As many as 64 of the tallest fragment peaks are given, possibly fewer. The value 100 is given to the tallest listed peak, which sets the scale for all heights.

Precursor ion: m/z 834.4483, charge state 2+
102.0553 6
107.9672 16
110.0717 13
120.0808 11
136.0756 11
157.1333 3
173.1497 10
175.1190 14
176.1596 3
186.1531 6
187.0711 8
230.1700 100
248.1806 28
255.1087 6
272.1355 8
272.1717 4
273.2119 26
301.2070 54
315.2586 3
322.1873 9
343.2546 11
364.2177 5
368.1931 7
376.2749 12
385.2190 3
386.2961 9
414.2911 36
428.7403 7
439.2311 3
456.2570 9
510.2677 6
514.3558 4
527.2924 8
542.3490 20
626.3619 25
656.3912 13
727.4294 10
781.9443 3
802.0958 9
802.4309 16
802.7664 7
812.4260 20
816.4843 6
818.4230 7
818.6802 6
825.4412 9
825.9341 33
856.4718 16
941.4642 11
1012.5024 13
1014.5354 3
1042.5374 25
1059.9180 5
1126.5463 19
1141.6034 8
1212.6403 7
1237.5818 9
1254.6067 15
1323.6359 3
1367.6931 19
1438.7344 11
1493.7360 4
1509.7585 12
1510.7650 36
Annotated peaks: {"230.1700": "intact tag", "301.2070": "b1", "414.2911": "b2", "825.9341": "precursor-17(2+)", "273.2119": "a1", "1042.5374": "b8", "626.3619": "y6", "542.3490": "b3", "812.4260": "y8", "1126.5463": "y11", "1367.6931": "y13", "856.4718": "b6", "1254.6067": "y12", "175.1190": "y1", "1012.5024": "y10", "656.3912": "b4", "941.4642": "y9", "727.4294": "b5", "825.4412": "precursor-18(2+)", "456.2570": "y4", "386.2961": "a2", "1237.5818": "y12-17", "1141.6034": "b9", "527.2924": "y5", "272.1355": "y2", "187.0711": "EG internal", "368.1931": "y3-17", "1212.6403": "b10", "102.0553": "immonium E", "510.2677": "y5-17", "255.1087": "y2-17", "514.3558": "a3", "1014.5354": "a8", "385.2190": "y3", "439.2311": "y4-17"}
Match: [+229.1629]-ALQNAEGEVAALN[-17.0265]R
Posterior probability: 0.75
Observed mass: 1666.882 Da

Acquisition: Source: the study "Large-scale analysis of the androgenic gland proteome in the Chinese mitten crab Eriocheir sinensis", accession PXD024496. The sample was obtained from Eriocheir sinensis. Sample conditions: material: androgenic gland. Cleavage enzyme: trypsin. Run on Q Exactive HF, fragmented with HCD.